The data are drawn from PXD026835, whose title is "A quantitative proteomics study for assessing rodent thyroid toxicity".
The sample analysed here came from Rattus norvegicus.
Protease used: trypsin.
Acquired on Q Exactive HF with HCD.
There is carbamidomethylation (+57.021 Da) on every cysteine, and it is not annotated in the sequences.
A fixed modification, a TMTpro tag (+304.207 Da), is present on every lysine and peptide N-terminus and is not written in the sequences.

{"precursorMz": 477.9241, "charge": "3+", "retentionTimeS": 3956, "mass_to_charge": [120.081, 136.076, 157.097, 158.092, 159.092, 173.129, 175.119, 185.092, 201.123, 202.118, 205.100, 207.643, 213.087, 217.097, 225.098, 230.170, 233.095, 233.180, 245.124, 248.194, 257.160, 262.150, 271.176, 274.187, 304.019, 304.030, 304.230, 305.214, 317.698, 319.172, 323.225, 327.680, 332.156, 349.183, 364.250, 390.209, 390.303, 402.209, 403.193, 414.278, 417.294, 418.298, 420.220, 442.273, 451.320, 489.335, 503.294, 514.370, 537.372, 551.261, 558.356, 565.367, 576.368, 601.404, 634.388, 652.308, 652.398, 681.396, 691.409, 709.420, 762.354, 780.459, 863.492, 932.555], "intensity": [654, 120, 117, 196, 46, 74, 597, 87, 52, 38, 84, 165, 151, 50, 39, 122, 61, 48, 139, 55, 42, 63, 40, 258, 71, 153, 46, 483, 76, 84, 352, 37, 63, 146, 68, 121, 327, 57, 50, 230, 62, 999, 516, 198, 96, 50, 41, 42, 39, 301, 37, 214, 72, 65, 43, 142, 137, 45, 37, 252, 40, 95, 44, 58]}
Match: LFSGATMASSR
Confidence: near certain
Mods: only the fixed ones | Formula: C55[13C]7H103N15[15N]2O19S | Calculated mass: 1430.7512 Da | Error: -0.5 ppm | Backbone bonds with an ion: 10 of 10 | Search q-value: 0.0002 | Observed mass: 1430.750 Da | Stretches of unproven order: none
Identified fragments: [(120.08, "imm(F)"), (158.09, "y1-NH3"), (175.12, "y1"), (205.10, "int(TM-CO)"), (233.10, "int(TM)"), (245.12, "y2-NH3"), (262.15, "y2"), (305.21, "tag ion"), (332.16, "y3-NH3"), (349.18, "y3"), (390.30, "a1"), (402.21, "y4-H2O"), (403.19, "y4-NH3"), (418.30, "b1"), (420.22, "y4"), (537.37, "a2"), (551.26, "y5"), (565.37, "b2"), (634.39, "b3-H2O"), (652.31, "y6"), (652.40, "b3"), (691.41, "b4-H2O"), (709.42, "b4"), (762.35, "y8-H2O"), (780.46, "b5"), (863.49, "b6-H2O")]